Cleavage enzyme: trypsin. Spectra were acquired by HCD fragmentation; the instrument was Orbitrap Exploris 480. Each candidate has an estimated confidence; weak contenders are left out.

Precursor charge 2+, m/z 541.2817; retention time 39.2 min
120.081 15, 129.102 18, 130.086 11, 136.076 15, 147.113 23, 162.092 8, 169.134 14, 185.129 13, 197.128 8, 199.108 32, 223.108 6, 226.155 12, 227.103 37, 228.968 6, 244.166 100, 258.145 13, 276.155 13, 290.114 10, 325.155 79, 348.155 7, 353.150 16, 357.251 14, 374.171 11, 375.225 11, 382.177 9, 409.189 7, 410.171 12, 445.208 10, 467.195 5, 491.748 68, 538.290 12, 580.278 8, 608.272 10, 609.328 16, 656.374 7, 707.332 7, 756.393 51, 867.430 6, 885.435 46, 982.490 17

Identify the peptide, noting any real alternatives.
VPEFAYVEK
Estimated confidence: 99%

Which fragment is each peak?
120.081 -> immonium F, 129.102 -> y1-H2O, 130.086 -> y1-NH3, 136.076 -> immonium Y, 147.113 -> y1, 169.134 -> a2, 197.128 -> b2, 199.108 -> int. PE-CO, 227.103 -> int. PE, 258.145 -> y2-H2O, 276.155 -> y2, 348.155 -> int. EFA, 374.171 -> int. PEF, 375.225 -> y3, 382.177 -> int. FAY, 445.208 -> int. PEFA, 491.748 -> y8^2, 538.290 -> y4, 608.272 -> int. PEFAY, 609.328 -> y5, 756.393 -> y6, 867.430 -> y7-H2O, 885.435 -> y7, 982.490 -> y8

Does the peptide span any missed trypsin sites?
The peptide contains none.

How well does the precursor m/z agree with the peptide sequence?
The m/z should be 541.2819 in theory, so the error is -0.3 ppm.